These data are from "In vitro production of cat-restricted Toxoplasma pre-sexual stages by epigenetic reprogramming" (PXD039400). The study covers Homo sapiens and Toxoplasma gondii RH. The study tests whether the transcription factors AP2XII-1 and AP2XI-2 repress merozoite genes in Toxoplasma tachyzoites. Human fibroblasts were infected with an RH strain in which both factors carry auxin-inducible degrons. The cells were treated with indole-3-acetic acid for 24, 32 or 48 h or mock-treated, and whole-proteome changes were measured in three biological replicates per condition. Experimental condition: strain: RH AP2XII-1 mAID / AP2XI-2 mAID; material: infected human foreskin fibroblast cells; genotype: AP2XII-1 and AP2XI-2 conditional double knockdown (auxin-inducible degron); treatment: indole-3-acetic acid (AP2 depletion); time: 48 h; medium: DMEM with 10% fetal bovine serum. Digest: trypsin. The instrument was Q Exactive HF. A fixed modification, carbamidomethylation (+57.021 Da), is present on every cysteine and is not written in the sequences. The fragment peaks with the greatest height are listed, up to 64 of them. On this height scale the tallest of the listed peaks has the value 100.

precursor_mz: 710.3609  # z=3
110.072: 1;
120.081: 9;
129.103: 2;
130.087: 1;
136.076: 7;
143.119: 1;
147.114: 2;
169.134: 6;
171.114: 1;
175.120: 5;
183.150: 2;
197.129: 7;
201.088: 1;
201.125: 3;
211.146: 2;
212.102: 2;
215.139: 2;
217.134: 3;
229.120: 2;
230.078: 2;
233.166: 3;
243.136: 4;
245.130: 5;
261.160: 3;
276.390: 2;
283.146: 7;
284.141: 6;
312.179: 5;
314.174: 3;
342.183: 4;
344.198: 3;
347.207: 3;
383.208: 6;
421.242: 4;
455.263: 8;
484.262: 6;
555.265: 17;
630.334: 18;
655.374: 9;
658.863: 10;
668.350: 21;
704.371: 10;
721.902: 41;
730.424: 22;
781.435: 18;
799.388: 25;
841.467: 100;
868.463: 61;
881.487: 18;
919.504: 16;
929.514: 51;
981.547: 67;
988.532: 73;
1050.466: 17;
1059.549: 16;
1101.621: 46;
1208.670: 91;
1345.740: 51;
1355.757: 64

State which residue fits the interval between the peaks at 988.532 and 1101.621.
That is a gap of 113.089, so it matches leucine or isoleucine (L/I) (residue mass 113.084).

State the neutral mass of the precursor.
Neutral mass: 2128.061 Da; formula: (m/z − 1.00728) × 3.

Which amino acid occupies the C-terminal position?
R, arginine.

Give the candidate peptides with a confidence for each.
- YFDNFPPFLFPLFHTAR, near certain

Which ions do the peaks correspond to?
110.072 = immonium H | 120.081 = immonium F | 136.076 = immonium Y | 175.120 = y1 | 283.146 = a2 | 342.183 = int FPP | 347.207 = y3 | 421.242 = y7++ | 455.263 = int PPFL | 484.262 = y4 | 721.902 = y12++ | 841.467 = y7 | 988.532 = y8 | 1101.621 = y9 | 1345.740 = y11